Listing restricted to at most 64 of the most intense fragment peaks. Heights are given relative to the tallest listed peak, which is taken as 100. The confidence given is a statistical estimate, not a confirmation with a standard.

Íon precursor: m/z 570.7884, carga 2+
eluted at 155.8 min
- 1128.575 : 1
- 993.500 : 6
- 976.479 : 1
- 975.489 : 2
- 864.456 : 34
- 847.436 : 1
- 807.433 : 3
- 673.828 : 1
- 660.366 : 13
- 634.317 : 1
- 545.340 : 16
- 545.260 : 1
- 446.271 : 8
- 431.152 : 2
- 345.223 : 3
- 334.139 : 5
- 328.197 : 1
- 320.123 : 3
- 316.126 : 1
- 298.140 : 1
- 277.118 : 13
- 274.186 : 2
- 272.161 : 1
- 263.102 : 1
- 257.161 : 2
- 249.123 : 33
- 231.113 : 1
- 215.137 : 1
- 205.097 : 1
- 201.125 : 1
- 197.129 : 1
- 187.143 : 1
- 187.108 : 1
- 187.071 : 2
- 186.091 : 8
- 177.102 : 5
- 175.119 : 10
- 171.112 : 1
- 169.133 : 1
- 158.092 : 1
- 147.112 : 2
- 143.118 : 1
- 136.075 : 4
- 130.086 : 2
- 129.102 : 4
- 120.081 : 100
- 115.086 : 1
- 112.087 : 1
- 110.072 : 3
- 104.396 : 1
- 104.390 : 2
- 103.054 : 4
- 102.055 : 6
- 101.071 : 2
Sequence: FEGFDVTAVR
Probability: 0.99
Elemental formula: C52H77N13O16
Calculated monoisotopic mass: 1139.5611 Da
Precursor mass error: +1.0 ppm
Share of listed intensity explained: 85%
Bond coverage: 9 of 9
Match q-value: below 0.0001
Taxon: Bordetella bronchiseptica
Precursor neutral mass: 1139.562 Da
Fragment matches: 120.081 is F immonium | 864.456 is y8 | 249.123 is a2 | 545.340 is y5 | 277.118 is b2 | 660.366 is y6 | 175.119 is y1 | 446.271 is y4 | 102.055 is E immonium | 993.500 is y9 | 334.139 is b3 | 177.102 is GF-CO internal | 320.123 is GFD internal | 345.223 is y3 | 807.433 is y7 | 975.489 is y9-H2O | 257.161 is y2-NH3 | 187.071 is EG internal | 274.186 is y2 | 976.479 is y9-NH3 | 143.118 is AV-CO internal | 201.125 is VT internal | 263.102 is FD internal | 205.097 is GF internal | 328.197 is y3-NH3 | 158.092 is y1-NH3 | 316.126 is b3-H2O | 272.161 is VTA internal | 847.436 is y8-NH3 | 171.112 is AV internal | 112.087 is R-NH3 immonium

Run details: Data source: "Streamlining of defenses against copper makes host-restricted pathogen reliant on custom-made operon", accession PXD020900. The sample derives from Bordetella bronchiseptica. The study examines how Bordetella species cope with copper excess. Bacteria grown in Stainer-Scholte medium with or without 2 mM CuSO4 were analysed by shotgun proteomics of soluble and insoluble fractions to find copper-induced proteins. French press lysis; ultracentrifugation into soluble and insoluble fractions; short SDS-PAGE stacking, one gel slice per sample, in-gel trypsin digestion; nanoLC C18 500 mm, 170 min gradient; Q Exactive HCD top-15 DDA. Sample details: material: cells; medium: Stainer-Scholte medium. Proteins were subjected to digestion with trypsin. Instrument: Q Exactive.